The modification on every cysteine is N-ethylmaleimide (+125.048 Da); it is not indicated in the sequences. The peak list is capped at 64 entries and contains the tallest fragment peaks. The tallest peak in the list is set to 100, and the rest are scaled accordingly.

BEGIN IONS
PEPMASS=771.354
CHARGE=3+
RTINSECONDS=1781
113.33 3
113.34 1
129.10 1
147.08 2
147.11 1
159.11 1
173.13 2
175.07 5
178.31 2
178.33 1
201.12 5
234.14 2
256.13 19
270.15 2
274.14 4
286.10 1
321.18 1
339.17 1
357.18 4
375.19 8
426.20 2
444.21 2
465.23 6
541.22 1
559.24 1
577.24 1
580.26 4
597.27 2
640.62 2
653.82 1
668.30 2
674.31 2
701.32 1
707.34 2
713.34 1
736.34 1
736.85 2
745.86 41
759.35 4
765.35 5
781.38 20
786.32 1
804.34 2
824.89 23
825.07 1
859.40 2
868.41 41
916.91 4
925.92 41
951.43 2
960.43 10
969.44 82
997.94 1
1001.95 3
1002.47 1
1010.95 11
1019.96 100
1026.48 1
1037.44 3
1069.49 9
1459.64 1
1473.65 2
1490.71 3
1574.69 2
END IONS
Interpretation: SSVTSDSSAPSLRPSSADDSGSSK
Probability correct: 0.99
Alternative assignments: nothing close
Modifications: none
Molecular formula: C90H150N28O43
Explained intensity: 91%
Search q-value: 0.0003
Neutral mass: 2311.040 Da
Residues whose order the peaks leave open: P10-L12, P14-D18, S20-G21
Peak identities: 129.10 y1-H2O+, 147.08 a2+, 147.11 y1+, 173.13 int VT-CO, 175.07 b2+, 201.12 int VT, 234.14 y2+, 256.13 b3-H2O+, 274.14 b3+, 321.18 y3+, 357.18 b4-H2O+, 375.19 b4+, 444.21 b5-H2O+, 465.23 y5+, 559.24 b6-H2O+, 577.24 b6+, 580.26 y6+, 597.27 y12++, 736.85 y15-H2O++, 745.86 y15++, 765.35 precursor-H2O+++, 781.38 y16++, 804.34 b9-H2O+, 824.89 y17++, 859.40 y18-H2O++, 868.41 y18++, 916.91 y19-H2O++, 925.92 y19++, 960.43 y20-H2O++, 969.44 y20++, 1010.95 y21-H2O++, 1019.96 y21++, 1037.44 y11+, 1069.49 y22++, 1490.71 y15+

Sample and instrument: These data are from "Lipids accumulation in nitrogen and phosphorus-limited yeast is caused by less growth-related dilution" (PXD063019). Organisms in this study: Yarrowia lipolytica and Rhodotorula toruloides. Sample details: strain: IFO0880; material: cells; method: label-free data-dependent acquisition, Orbitrap Fusion Lumos. The peptides come from proteins digested with trypsin. Precursor fragmentation: HCD.